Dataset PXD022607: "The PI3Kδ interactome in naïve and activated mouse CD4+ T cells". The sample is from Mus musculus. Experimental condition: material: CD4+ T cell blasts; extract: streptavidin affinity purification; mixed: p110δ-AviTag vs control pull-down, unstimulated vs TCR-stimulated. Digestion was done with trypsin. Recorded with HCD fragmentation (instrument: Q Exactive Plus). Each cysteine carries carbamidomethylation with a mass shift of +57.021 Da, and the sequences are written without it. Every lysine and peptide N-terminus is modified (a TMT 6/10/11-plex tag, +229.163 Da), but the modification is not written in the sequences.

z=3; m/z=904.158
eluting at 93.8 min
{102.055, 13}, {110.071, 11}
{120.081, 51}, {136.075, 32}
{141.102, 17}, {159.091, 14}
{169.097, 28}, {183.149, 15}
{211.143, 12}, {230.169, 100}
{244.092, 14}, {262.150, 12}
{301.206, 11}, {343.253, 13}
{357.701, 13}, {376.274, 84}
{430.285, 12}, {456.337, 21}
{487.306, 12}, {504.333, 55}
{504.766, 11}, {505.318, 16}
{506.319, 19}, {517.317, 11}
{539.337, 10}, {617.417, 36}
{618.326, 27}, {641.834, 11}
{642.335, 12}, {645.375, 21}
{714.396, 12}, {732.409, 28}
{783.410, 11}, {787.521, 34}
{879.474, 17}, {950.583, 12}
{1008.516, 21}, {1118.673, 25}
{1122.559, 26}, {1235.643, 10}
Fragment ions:
* 376.274 = y1
* 504.333 = y2
* 617.417 = y3
* 787.521 = y5
* 950.583 = y6
* 1118.673 = y8
* 430.285 = b2
* 517.317 = b3
* 645.375 = b4
* 732.409 = b5
* 879.474 = b6
* 1008.516 = b7
* 1122.559 = b8
* 1235.643 = b9
* 487.306 = y2-NH3
* 714.396 = b5-H2O
* 141.102 = int. PA-CO
* 169.097 = int. PA
* 244.092 = int. EN
* 102.055 = imm(E)
* 120.081 = imm(F)
* 136.075 = imm(Y)
* 230.169 = intact tag
Suggested sequence: SLSQSFENLLDEPAYGLIQK
Match confidence: 0.99
Modified residues: only the fixed ones
Chemical formula: C117[13C]8H198N26[15N]2O38
Theoretical neutral mass: 2709.4631 Da
Explained intensity: 74%
Bond coverage: 14 of 19
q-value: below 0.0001
Taxon: Mus musculus
Order not shown by the fragments: S1-L2, L10-E12, P13-A14, G16-L17